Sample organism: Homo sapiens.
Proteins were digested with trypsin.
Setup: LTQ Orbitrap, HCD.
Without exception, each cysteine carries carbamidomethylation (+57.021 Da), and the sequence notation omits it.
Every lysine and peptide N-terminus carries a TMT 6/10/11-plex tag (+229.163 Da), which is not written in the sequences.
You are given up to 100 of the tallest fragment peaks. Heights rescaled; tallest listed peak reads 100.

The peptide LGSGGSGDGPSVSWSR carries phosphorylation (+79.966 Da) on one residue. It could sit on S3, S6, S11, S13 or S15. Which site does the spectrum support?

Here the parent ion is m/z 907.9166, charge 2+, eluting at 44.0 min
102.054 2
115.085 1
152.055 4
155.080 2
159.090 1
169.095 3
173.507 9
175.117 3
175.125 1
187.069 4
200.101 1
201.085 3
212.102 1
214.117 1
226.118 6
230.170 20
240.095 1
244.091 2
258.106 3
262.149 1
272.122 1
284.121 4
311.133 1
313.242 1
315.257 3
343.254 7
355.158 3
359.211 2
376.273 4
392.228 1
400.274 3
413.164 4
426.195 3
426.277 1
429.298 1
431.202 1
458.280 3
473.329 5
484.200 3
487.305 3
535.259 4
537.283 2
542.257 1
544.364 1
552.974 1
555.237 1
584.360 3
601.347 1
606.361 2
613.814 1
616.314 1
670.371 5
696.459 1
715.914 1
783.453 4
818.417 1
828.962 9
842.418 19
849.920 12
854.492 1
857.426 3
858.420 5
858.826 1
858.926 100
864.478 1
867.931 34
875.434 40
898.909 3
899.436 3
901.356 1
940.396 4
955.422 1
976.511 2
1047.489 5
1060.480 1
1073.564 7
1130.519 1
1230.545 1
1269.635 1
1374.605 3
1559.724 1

The peptide is LGSGGS(+79.97)GDGPSVSWSR; the site is S6. Agreement with b3 at 487.305 and b5 at 601.347 is found for S6 but not for S3. Placement on S6 fits y8 at 875.434, b8 at 940.396 and y10 at 1047.489; placement on S11 does not. Looking at y4 at 535.259, y8 at 875.434 and y10 at 1047.489, the match is with S6, not with S13.

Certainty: 99%
Fragment ions: 155.080 -> internal-GP; 159.090 -> imm(W); 175.117 -> y1; 230.170 -> intact tag; 262.149 -> y2; 315.257 -> a1; 343.254 -> b1; 400.274 -> b2; 431.202 -> y3-17; 487.305 -> b3; 535.259 -> y4; 601.347 -> b5; 616.314 -> y5-18; 670.371 -> b6-98; 818.417 -> y7; 842.418 -> b8-98; 857.426 -> y8-18; 858.420 -> y8-17; 858.926 -> prec-98(2+); 875.434 -> y8; 898.909 -> prec-18(2+); 899.436 -> b9-98; 940.396 -> b8; 1047.489 -> y10; 1230.545 -> y13-98; 1269.635 -> b13-98; 1374.605 -> y15-98